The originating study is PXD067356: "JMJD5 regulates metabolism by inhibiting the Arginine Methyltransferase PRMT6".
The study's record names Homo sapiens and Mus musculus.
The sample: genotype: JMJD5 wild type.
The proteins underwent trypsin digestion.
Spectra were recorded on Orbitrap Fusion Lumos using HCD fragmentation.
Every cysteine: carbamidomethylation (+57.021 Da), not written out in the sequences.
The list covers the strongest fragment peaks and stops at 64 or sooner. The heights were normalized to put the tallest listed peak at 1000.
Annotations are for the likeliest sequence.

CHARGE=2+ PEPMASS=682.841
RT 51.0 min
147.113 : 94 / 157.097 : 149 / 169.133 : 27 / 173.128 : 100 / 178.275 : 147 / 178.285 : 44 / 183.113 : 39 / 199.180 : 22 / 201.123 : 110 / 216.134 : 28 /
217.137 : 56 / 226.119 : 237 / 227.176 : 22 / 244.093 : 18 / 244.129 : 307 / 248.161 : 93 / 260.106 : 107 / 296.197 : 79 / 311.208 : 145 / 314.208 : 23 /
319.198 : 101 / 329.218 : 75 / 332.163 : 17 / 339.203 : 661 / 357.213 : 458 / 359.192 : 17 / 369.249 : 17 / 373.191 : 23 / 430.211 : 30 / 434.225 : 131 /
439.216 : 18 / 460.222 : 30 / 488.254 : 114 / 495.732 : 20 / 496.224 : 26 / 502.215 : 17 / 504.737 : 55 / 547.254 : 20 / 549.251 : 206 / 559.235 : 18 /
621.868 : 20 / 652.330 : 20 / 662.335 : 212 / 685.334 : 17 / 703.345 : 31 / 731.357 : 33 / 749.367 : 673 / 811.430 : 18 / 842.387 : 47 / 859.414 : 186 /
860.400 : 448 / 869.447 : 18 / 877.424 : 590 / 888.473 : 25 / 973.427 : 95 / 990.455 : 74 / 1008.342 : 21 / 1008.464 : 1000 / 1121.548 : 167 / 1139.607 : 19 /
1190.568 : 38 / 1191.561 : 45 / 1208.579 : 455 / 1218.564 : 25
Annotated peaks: 147.113 = y1, 157.097 = b1, 173.128 = SL-CO internal, 183.113 = SL-H2O internal, 201.123 = SL internal, 216.134 = a2, 226.119 = b2-H2O, 244.129 = b2, 248.161 = y2, 260.106 = MQ internal, 319.198 = y3, 329.218 = a3, 332.163 = SLM internal, 339.203 = b3-H2O, 357.213 = b3, 373.191 = LMQ internal, 430.211 = y8-H2O 2+, 434.225 = y4, 439.216 = y8 2+, 460.222 = SLMQ internal, 488.254 = b4, 495.732 = y9-H2O 2+, 496.224 = y9-NH3 2+, 504.737 = y9 2+, 549.251 = y5, 662.335 = y6, 685.334 = b6-H2O, 703.345 = b6, 731.357 = y7-H2O, 749.367 = y7, 859.414 = y8-H2O, 860.400 = y8-NH3, 877.424 = y8, 990.455 = y9-H2O, 1008.464 = y9, 1121.548 = y10, 1190.568 = y11-H2O, 1191.561 = y11-NH3, 1208.579 = y11, 1218.564 = b11
Putative peptide: (carb)-LSLMQSLDDATK
ID confidence: 85%
Alternative assignments: anything else, 15%
Monoisotopic mass: 1363.6653 Da
Cleavages seen: 11 of 11
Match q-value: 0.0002
From protein: Spindle assembly abnormal protein 6 homolog (SASS6, Q6UVJ0)
Taxon: Homo sapiens
Precursor neutral mass: 1363.667 Da